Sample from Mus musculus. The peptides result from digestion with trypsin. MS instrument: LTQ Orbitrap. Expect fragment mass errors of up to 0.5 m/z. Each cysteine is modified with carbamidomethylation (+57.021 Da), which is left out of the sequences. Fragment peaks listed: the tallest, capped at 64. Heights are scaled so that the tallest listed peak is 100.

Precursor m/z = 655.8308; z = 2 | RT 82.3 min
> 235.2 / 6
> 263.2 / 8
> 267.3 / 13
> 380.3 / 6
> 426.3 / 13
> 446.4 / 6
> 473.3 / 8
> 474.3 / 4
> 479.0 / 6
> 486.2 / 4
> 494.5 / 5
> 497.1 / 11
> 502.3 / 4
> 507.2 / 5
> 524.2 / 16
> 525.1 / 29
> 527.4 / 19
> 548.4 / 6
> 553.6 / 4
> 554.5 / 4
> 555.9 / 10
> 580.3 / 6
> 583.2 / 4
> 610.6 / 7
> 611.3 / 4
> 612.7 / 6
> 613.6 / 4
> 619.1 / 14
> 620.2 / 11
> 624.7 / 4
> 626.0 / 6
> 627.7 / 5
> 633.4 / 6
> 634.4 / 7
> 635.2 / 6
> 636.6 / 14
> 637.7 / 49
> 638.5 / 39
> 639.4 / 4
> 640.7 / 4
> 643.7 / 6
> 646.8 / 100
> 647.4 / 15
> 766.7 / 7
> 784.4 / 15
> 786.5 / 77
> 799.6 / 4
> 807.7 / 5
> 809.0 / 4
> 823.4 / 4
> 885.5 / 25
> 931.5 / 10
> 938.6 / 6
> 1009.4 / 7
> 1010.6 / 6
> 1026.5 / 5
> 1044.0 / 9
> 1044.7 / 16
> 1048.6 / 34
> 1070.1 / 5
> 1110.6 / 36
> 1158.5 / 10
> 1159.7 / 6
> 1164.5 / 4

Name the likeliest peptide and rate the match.
FDYVMQFLNK[+6.0201] (confidence 99%)

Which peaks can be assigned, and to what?
646.8 p-H2O^2+; 786.5 y6; 1048.6 y8; 525.1 b4 or y8^2+; 885.5 y7; 527.4 y4; 1044.7 b8; 784.4 b6; 426.3 b3; 267.3 y2; 497.1 a4; 931.5 b7; 1158.5 b9; 263.2 b2; 380.3 y3; 235.2 a2; 507.2 b4-H2O; 1026.5 b8-H2O

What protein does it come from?
Glutaminase kidney isoform, mitochondrial (Gls, D3Z7P3), residues 360 to 369.